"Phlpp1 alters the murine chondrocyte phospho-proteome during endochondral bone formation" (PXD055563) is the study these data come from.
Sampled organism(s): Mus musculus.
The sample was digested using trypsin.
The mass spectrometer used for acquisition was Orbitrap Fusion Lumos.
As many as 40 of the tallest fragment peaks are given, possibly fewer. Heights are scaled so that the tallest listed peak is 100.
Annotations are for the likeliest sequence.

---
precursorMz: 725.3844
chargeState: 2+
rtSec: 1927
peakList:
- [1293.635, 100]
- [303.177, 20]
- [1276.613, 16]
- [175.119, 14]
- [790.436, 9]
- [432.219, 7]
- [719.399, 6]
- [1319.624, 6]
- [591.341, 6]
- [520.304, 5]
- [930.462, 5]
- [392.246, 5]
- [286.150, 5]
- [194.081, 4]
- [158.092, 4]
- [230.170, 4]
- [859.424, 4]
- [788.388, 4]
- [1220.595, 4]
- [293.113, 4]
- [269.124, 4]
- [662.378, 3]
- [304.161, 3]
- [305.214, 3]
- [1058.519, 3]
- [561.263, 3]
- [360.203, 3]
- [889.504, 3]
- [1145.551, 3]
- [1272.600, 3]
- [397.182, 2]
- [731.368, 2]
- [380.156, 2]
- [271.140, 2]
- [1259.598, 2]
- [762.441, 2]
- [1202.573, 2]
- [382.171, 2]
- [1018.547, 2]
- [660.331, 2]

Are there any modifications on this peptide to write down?
Yes, it has a TMTpro tag on the N-terminus.

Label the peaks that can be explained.
175.119: y1 +R; 303.177: y2 +Q; 432.219: y3 +E; 561.263: y4 +E; 660.331: y5 +V; 731.368: y6 +A; 788.388: y7 +G; 859.424: y8 +A; 930.462: y9 +A; 1058.519: y10 +Q; 392.246: b1 +(+304.21)-S; 520.304: b2 +Q; 591.341: b3 +A; 662.378: b4 +A; 719.399: b5 +G; 790.436: b6 +A; 889.504: b7 +V; 1018.547: b8 +E; 158.092: y1-NH3; 286.150: y2-NH3; 762.441: a6; 271.140: int. QAA; 305.214: tag ion

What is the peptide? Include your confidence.
(+304.21)-SQAAGAVEEQR - confident, 99%

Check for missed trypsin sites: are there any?
It has none.

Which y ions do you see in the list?
y1, y2, y3, y4, y5, y6, y7, y8, y9 and y10.

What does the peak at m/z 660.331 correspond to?
m/z 660.331 corresponds to y5, i.e. the last 5 residues (VEEQR), charge 1+.